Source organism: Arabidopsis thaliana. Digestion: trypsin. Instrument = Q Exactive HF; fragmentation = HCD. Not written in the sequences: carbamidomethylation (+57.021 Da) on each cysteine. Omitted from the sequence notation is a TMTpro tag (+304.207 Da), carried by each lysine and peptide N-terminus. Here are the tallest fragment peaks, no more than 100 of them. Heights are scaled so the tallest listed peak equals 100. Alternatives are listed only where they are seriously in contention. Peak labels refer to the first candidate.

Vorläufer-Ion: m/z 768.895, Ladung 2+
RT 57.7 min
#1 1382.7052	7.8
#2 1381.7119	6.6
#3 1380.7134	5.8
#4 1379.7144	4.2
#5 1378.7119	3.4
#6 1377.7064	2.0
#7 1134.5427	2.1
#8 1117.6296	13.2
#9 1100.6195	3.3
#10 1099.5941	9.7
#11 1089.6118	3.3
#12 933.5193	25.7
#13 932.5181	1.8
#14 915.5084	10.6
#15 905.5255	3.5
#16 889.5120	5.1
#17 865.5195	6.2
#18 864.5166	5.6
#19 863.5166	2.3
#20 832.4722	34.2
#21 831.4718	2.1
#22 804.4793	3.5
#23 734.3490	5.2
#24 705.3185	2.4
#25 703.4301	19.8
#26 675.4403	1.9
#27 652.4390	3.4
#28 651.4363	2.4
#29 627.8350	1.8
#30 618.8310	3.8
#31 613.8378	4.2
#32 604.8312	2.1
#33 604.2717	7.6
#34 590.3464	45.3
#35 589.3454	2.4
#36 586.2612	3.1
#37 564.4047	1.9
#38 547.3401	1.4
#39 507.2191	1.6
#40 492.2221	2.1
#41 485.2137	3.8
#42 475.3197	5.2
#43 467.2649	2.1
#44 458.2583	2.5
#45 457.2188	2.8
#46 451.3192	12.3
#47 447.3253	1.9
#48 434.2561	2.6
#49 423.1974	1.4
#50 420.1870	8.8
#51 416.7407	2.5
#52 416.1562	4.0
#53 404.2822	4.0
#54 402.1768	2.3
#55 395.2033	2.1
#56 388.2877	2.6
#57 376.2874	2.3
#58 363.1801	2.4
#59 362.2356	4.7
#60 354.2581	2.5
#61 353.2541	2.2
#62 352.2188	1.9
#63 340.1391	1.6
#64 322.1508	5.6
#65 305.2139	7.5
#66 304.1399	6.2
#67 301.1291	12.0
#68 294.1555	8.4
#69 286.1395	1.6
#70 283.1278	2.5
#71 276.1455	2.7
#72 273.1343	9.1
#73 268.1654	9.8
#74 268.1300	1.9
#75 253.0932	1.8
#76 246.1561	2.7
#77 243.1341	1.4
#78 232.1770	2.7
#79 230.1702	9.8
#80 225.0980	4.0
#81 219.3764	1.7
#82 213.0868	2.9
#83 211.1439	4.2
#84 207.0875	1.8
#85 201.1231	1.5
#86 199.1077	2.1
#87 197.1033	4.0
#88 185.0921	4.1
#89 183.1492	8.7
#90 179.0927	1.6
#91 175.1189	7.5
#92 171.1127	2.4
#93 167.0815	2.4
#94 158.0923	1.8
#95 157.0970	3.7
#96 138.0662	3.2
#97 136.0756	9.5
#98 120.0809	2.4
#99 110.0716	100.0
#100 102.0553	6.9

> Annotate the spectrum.
283.1278 is y2 | 420.1870 is y3 | 507.2191 is y4 | 604.2717 is y5 | 705.3185 is y6 | 362.2356 is b1 | 475.3197 is b2 | 590.3464 is b3 | 703.4301 is b4 | 832.4722 is b5 | 933.5193 is b6 | 627.8350 is b9²⁺ | 102.0553 is y1-H2O | 402.1768 is y3-H2O | 586.2612 is y5-H2O | 915.5084 is b6-H2O | 1099.5941 is b8-H2O | 618.8310 is b9-H2O²⁺ | 447.3253 is a2 | 804.4793 is a5 | 905.5255 is a6 | 157.0970 is PS-CO internal | 167.0815 is PS-H2O internal | 171.1127 is TP-CO internal | 185.0921 is PS internal | 197.1033 is SH-CO internal | 199.1077 is TP internal | 207.0875 is SH-H2O internal | 225.0980 is SH internal | 243.1341 is IE internal | 268.1300 is TPS-H2O internal | 273.1343 is HY-CO internal | 286.1395 is TPS internal | 301.1291 is HY internal | 304.1399 is PSH-H2O internal | 322.1508 is PSH internal | 423.1974 is TPSH internal | 485.2137 is PSHY internal | 110.0716 is H immonium | 136.0756 is Y immonium | 305.2139 is whole tag

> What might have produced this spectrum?
GLDIETPSHYT (prob. 99%)